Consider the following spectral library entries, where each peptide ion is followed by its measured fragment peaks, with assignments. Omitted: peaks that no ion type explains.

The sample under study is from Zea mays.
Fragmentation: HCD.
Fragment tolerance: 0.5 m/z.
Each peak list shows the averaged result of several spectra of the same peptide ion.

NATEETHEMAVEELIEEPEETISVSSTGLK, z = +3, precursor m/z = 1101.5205
243.2 13 y2-NH3+
505.3 12 y5+
557.8 22 b10++
592.4 40 y6+
593.4 12 y6+ M+1
607.5 17 b11++
628.4 8 b6-H2O+
672.1 37 b12++
674.6 28 y13++
691.6 15 y7+
736.6 48 b13++
778.6 50 y8+
779.5 19 y8+ M+1
793.1 13 b14++
891.6 20 y9+
912.5 16 b8+
992.6 17 y10+
993.6 10 y10+ M+1
1043.5 22 b9+
1114.5 49 b10+
1115.6 21 b10+ M+1
1121.6 13 y11+
1122.6 9 y11+ M+1
1213.6 45 b11+
1214.6 23 b11+ M+1
1250.7 8 y12+
1342.7 13 b12+
1343.7 13 b12+ M+1
1347.8 100 y13+
1348.8 75 y13+ M+1
1471.7 31 b13+
1472.8 20 b13+ M+1
1476.8 22 y14+
1477.9 15 y14+ M+1
1584.8 15 b14+
1585.8 9 b14+ M+1
1605.9 20 y15+
1606.9 17 y15+ M+1
How sure: very strong

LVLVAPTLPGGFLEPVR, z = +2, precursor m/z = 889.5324
185.2 24 a2+
213.2 43 b2+
326.3 32 b3+
371.3 12 y3+
468.4 3 a5+
486.5 5 y9++
496.4 4 b5+
613.5 1 y5+
642.1 4 y12++
817.6 2 y7+
874.6 3 y8+
954.6 2 y9-NH3+
971.6 59 y9+
972.6 29 y9+ M+1
1084.7 5 y10+
1085.7 2 y10+ M+1
1185.8 5 y11+
1186.7 3 y11+ M+1
1264.8 3 y12-H2O+
1265.8 4 y12-NH3+
1266.8 2 y12-NH3+ M+1
1282.8 100 y12+
1283.8 65 y12+ M+1
1335.8 2 y13-H2O+
1353.9 32 y13+
1354.9 22 y13+ M+1
1452.9 7 y14+
1453.9 6 y14+ M+1
How sure: very strong

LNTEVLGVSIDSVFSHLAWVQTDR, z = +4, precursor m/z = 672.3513
159.1 66 W immonium
519.2 44 y4+
540.2 18 b5-NH3+
557.3 27 b5+
563.4 31 y9++
618.3 45 y5+
653.3 14 b6-NH3+
655.3 19 b13-H2O++
709.4 16 b7-H2O+
729.9 17 y12++
773.5 34 y13++
786.3 15 y6-H2O+
831.1 100 y14++
858.4 8 y7-NH3+ or y23+++
875.4 85 y7+
876.4 44 y7+ M+1
895.5 12 b9-H2O+
988.5 49 y8+
989.5 29 y8+ M+1
1125.5 27 y9+
1212.5 26 y10+
1213.6 19 y10+ M+1
1359.7 18 y11+
How sure: very strong

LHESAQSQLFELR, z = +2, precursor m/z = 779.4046
158.1 4 y1-NH3+
223.2 21 a2+
251.2 99 b2+
288.3 21 y2+
564.5 12 y4+
881.5 7 b8+
1003.6 7 y8-NH3+
1004.6 4 y8-NH3+ M+1
1020.6 27 y8+
1091.7 25 y9+
1092.6 12 y9+ M+1
1178.7 75 y10+
1179.7 36 y10+ M+1
1307.7 100 y11+
1308.7 59 y11+ M+1
How sure: very strong